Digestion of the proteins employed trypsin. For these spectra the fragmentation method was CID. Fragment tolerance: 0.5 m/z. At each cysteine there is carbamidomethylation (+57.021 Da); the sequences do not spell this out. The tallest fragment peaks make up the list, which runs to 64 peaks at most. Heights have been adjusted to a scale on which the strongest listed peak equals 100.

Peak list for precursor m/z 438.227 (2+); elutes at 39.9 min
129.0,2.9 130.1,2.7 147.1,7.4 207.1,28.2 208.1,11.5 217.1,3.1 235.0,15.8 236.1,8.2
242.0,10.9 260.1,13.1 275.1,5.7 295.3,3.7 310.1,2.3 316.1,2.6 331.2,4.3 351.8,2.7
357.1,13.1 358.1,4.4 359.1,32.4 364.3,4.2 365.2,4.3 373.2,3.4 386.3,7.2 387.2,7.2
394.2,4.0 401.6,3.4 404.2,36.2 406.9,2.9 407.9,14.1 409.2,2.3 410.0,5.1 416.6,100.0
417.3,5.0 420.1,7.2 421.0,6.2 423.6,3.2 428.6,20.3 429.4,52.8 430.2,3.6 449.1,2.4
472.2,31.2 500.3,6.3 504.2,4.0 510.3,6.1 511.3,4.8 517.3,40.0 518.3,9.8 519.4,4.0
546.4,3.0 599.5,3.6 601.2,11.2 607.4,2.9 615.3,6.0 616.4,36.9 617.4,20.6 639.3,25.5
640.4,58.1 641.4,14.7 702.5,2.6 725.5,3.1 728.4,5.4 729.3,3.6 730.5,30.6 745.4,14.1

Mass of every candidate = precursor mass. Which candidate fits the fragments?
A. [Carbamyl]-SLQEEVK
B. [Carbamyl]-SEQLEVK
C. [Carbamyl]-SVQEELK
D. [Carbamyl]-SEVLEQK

Candidate D. Matched b and y ions by option: 5 for A, 6 for B, 8 for C and 12 for D.

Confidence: 0.85
Peaks accounted for:
y1	147.1
b2-18	242.0
b2	260.1
y2	275.1
a3	331.2
b3	359.1
y3-18	386.3
y3	404.2
precursor-18(2+)	429.4
b4	472.2
y4-17	500.3
y4	517.3
y4 13C	518.3
b5	601.2
y5	616.4
y6-17	728.4
y6	745.4